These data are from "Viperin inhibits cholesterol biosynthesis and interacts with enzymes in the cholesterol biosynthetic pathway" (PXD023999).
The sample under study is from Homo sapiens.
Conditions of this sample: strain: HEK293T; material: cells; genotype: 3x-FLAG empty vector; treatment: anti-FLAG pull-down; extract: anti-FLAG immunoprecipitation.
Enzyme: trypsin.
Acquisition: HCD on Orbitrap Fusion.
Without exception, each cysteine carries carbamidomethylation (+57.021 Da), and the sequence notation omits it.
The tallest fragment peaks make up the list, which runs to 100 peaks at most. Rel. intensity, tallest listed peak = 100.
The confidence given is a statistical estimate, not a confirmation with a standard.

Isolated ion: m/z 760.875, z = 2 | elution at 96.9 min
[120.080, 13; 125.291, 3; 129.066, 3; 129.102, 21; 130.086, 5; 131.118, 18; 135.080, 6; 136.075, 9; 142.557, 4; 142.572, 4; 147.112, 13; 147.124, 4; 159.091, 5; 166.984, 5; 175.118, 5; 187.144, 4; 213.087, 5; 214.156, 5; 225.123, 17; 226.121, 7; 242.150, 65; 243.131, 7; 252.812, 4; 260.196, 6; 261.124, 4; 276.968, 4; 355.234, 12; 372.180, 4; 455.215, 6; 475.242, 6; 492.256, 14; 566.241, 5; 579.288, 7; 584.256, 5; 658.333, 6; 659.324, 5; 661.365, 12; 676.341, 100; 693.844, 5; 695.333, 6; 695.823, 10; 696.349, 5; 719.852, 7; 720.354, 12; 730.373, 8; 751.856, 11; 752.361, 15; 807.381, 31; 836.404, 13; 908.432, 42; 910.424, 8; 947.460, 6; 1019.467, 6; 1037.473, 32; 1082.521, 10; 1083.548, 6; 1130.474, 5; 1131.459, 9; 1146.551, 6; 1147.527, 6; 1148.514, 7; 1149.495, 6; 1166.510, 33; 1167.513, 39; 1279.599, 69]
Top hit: LQLEETMPSPYGR (high)
Modifications: none
Elemental formula: C66H105N17O22S
Theoretical neutral mass: 1519.7341 Da
Explained intensity: 66%
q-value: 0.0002
Species: Homo sapiens
Observed mass: 1519.735 Da
Stretches of unproven order: L1-Q2, P10-G12
Peaks accounted for: 136.075 [immonium Y], 175.118 [y1], 214.156 [a2], 225.123 [b2-NH3], 242.150 [b2], 243.131 [int(LE)], 261.124 [int(PY)], 355.234 [b3], 492.256 [y4], 579.288 [y5], 658.333 [y6-H2O], 676.341 [y6], 695.333 [y12-H2O++], 695.823 [y12-NH3++], 696.349 [b6-H2O], 752.361 [precursor-NH3++], 807.381 [y7], 908.432 [y8], 1019.467 [y9-H2O], 1037.473 [y9], 1148.514 [y10-H2O], 1149.495 [y10-NH3], 1166.510 [y10], 1167.513 [y10 isotope], 1279.599 [y11]